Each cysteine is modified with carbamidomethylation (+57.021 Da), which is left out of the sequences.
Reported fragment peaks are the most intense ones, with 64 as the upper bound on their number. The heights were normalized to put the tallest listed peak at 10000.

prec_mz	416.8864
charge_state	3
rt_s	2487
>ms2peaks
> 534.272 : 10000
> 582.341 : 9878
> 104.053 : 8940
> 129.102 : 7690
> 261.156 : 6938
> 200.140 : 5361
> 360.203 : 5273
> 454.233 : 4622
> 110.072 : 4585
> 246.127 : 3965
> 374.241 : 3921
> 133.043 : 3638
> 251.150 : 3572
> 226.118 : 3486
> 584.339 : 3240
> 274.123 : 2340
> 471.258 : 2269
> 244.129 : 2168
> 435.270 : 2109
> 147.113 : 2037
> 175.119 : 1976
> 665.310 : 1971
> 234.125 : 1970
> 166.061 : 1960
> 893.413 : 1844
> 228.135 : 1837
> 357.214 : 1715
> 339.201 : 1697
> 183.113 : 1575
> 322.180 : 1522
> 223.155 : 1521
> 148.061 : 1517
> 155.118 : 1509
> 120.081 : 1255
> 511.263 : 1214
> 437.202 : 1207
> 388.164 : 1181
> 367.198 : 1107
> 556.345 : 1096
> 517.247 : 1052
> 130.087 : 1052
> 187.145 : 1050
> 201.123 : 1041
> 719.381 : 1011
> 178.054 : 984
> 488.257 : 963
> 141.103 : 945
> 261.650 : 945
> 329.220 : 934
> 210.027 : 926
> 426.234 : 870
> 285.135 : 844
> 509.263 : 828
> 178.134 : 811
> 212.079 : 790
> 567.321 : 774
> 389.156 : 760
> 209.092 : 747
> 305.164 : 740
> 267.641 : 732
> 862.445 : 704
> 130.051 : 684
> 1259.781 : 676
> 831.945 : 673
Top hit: NIKDLMCLNK (very strong, 99%)
PTMs: only the fixed ones | Chemical formula: C52H93N15O16S2 | Mass error: +0.6 ppm | Intensity explained: 57% | Backbone bonds with an ion: 8 of 9 | Order not fixed by the main ion series: N1-I2
Peak annotations: 104.053: immonium M, 129.102: y1-18, 130.087: y1-17, 133.043: immonium C(cam), 147.113: y1, 200.140: a2, 228.135: b2, 244.129: y2-17, 246.127: internal-CL-28, 261.156: y2, 267.641: y4(2+), 274.123: internal-CL, 339.201: b3-17, 357.214: y3-17, 374.241: y3, 388.164: internal-CLN, 454.233: b4-17, 471.258: b4, 488.257: internal-KDLM, 511.263: y8(2+), 517.247: y4-17, 534.272: y4, 556.345: a5, 567.321: b5-17, 584.339: b5, 665.310: y5, 893.413: y7

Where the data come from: The protease here was trypsin. Instrument used: Q Exactive. Fragmentation used: HCD.